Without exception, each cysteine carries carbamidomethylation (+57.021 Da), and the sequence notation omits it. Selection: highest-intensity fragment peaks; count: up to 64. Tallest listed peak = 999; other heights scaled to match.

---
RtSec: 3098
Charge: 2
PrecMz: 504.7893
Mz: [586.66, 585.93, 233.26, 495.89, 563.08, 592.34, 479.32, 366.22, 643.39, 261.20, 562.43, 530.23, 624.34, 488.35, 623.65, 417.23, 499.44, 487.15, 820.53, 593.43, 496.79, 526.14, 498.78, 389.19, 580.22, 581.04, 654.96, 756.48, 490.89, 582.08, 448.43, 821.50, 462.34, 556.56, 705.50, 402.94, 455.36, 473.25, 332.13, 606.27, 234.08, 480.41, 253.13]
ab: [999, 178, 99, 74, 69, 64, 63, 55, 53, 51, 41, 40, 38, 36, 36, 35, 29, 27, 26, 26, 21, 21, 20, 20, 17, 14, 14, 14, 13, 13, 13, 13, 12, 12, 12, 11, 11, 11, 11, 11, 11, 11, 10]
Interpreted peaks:
366.22 → y(3) +LPH
479.32 → y(4) +I
592.34 → y(5) +I
820.53 → y(7) +DI
417.23 → b(4)
530.23 → b(5) +I
643.39 → b(6) +I
756.48 → b(7) +L
389.19 → a(4)
495.89 → prec-H2O++
480.41 → y(4) 13C
593.43 → y(5) 13C
821.50 → y(7) 13C
Peptide call: TSDIIILPH - fairly confident
Modified residues: none; Chemical formula: C46H77N11O14; Calculated mass: 1007.5651 Da; Mass error: -1.1 ppm; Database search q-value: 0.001; Protein: Metal transporter CNNM2 (Cnnm2, Q3TWN3); Location: 154-162; Observed mass: 1007.564 Da; Termini: one end was not made by the enzyme

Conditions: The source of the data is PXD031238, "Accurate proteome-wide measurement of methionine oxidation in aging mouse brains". Source species: Mus musculus. The protein sample was treated with trypsin for digestion. Mass spectrometer: Orbitrap Fusion Lumos. Fragmentation method: CID. Fragment m/z values are accurate only to about 0.5.